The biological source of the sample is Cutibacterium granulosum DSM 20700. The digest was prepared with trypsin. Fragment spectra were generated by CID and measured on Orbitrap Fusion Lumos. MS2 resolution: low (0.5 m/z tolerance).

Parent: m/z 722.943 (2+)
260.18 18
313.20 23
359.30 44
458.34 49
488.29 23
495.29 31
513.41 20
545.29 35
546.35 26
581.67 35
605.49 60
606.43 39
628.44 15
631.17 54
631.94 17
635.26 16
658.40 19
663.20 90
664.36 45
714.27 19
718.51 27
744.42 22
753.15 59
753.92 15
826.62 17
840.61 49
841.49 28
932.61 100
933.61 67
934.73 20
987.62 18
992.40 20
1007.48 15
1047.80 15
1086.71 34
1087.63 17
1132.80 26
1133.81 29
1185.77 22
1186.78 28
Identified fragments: 260.18 [y2 +LK], 359.30 [y3 +V], 458.34 [y4 +V], 605.49 [y5 +F], 718.51 [y6 +L], 932.61 [y8 +DV], 1132.80 [y10 +SL], 631.17 [y11^2+ +Q], 313.20 [b3 +AIQ], 513.41 [b5 +SL], 628.44 [b6 +D], 840.61 [b8 +VL], 987.62 [b9 +F], 1086.71 [b10 +V], 1185.77 [b11 +V], 495.29 [b5-18], 714.27 [prec-18^2+], 841.49 [b8 M+1], 933.61 [y8 M+1], 1087.63 [b10 M+1]
Hits:
1. AIQSLDVLFVVLK [99%]
Bond coverage: 9 of 12
From protein: Precorrin 6A synthase (H641_05963, U1GDW2)
Residues: 25-37
Organism: Cutibacterium granulosum
Precursor neutral mass: 1443.871 Da